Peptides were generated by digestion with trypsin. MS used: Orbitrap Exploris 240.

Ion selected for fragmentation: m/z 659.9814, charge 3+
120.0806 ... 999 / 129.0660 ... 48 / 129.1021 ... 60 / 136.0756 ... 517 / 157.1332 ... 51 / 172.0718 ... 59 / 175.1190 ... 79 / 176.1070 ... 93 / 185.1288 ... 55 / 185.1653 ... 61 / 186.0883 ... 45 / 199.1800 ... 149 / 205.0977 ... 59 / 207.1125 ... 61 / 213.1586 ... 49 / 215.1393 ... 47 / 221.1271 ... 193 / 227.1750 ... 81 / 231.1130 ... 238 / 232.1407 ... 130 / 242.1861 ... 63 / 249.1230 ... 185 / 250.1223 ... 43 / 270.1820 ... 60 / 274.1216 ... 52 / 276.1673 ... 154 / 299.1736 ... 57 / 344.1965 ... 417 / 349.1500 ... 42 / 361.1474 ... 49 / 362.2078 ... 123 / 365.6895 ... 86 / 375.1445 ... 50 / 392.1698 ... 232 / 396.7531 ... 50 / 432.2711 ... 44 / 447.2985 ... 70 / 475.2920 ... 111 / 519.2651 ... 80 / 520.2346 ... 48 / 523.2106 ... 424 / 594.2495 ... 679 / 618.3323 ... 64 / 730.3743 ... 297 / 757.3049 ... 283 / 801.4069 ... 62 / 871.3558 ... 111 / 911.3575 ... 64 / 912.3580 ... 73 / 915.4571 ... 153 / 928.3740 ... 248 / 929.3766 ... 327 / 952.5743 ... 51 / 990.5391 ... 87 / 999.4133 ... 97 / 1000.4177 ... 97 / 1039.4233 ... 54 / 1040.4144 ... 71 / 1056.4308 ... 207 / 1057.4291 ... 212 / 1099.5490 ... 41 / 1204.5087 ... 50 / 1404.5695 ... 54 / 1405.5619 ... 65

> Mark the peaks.
ion	m/z
imm(F)	120.0806
y5	594.2495
imm(Y)	136.0756
y4	523.2106
b3-H2O	344.1965
y6	757.3049
y8	928.3740
b2-H2O	231.1130
y3	392.1698
y10 isotope	1057.4291
y10	1056.4308
a2	221.1271
b2	249.1230
int(II-CO)	199.1800
y2	232.1407
b3	362.2078
b4	475.2920
y7	871.3558
y9 isotope	1000.4177
y9	999.4133
int(II)	227.1750
y1	175.1190
y8-NH3 isotope	912.3580
a4	447.2985
y14 isotope	1405.5619
y8-NH3	911.3575
int(IV-CO)	185.1653
int(IVG)	270.1820
int(FG)	205.0977
int(GN)	172.0718
y14	1404.5695
y3-NH3	375.1445
int(IV)	213.1586
int(GA)	129.0660
int(TI)	215.1393
int(GAG)	186.0883
int(NYA)	349.1500

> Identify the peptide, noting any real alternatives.
FTIIVGGSFGAGNYAMC[Carbamidomethyl]GR
Confidence: almost certain, 99%

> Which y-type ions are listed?
y1, y2, y3, y4, y5, y6, y7, y8, y9, y10 and y14.

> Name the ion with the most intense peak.
mz=120.0806; ion=imm(F); description=the immonium ion of phenylalanine

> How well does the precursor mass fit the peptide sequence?
Using the theoretical m/z of 659.9818, one obtains an error of -0.7 ppm.

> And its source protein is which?
Propionyl CoA carboxylase beta subunit (lpg1827, Q5ZUH1, Legionella pneumophila), residues 409 to 427.